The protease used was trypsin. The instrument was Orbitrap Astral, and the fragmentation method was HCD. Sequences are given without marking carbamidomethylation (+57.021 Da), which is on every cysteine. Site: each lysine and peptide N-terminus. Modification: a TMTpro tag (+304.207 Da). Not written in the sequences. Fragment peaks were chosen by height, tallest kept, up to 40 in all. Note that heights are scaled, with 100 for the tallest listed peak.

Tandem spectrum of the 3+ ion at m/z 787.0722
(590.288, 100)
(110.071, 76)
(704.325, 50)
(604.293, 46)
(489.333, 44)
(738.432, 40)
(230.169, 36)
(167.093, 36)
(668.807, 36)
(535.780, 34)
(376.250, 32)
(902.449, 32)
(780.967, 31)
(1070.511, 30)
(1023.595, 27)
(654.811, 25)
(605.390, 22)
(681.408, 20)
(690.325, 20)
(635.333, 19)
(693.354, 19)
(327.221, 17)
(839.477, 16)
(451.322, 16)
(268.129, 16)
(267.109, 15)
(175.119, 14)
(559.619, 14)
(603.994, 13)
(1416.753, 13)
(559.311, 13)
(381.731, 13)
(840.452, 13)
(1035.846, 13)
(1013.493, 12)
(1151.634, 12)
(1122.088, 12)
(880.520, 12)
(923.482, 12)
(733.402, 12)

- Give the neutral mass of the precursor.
  Using (m/z − 1.00728) × 3, the mass is 2358.195 Da.

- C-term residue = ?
  K (lysine).

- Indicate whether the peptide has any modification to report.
  No, none.

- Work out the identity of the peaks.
  451.322 [y1]; 681.408 [y3]; 738.432 [y4]; 839.477 [y5]; 1023.595 [y7]; 376.250 [b1]; 489.333 [b2]; 1013.493 [b6]; 1070.511 [b7]; 604.293 [b8 2+]; 668.807 [b9 2+]; 704.325 [b10 2+]; 267.109 [internal HE]; 110.071 [imm(H)]

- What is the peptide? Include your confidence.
  ALFCGCGHEALTGTEK, high, 99%